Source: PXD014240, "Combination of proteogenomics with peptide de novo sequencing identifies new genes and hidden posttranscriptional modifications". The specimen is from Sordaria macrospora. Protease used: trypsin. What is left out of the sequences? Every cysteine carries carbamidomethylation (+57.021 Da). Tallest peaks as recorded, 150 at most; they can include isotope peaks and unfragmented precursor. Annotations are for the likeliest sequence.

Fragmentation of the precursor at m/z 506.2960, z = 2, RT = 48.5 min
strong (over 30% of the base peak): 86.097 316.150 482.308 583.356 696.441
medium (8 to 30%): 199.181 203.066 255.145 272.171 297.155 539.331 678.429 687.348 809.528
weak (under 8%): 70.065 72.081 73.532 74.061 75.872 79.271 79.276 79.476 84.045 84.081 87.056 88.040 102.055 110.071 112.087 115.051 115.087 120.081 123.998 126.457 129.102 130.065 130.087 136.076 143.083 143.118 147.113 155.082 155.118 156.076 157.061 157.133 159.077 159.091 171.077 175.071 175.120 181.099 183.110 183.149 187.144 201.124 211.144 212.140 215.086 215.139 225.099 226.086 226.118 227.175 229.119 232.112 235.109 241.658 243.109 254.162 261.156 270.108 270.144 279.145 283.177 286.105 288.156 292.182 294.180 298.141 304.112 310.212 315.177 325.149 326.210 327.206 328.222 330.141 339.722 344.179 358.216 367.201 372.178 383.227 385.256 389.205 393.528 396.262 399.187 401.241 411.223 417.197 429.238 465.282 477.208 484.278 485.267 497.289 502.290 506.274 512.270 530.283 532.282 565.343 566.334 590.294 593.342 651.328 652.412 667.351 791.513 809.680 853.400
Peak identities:
* 175.120 = y1
* 272.171 = y2
* 385.256 = y3
* 482.308 = y4
* 241.658 = y4++
* 583.356 = y5
* 292.182 = y5++
* 696.441 = y6
* 809.528 = y7
* 203.066 = b2
* 316.150 = b3
* 429.238 = b4
* 530.283 = b5
* 254.162 = y2-H2O
* 255.145 = y2-NH3
* 465.282 = y4-NH3
* 565.343 = y5-H2O
* 566.334 = y5-NH3
* 283.177 = y5-H2O++
* 678.429 = y6-H2O
* 339.722 = y6-H2O++
* 791.513 = y7-H2O
* 396.262 = y7-H2O++
* 298.141 = b3-H2O
* 411.223 = b4-H2O
* 512.270 = b5-H2O
* 175.071 = a2
* 288.156 = a3
* 401.241 = a4
* 502.290 = a5
* 497.289 = prec-H2O++
* 183.149 = internal-PL-CO
* 187.144 = internal-LT-CO
* 199.181 = internal-LL-CO
* 201.124 = internal-DL-CO
* 211.144 = internal-PL
* 215.139 = internal-LT
* 227.175 = internal-LL
* 229.119 = internal-DL
* 310.212 = internal-LLT-H2O
* 328.222 = internal-LLT
* 70.065 = P immonium
* 74.061 = T immonium
* 86.097 = L/I immonium
* 88.040 = D immonium
* 112.087 = R-NH3 immonium
Assignment: SDLLTPLPR, secure, 99%
Modifications: none
Elemental formula: C45H78N12O14
Explained intensity: 75%
Bonds covered: 7 of 8
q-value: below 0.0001
Species: Sordaria macrospora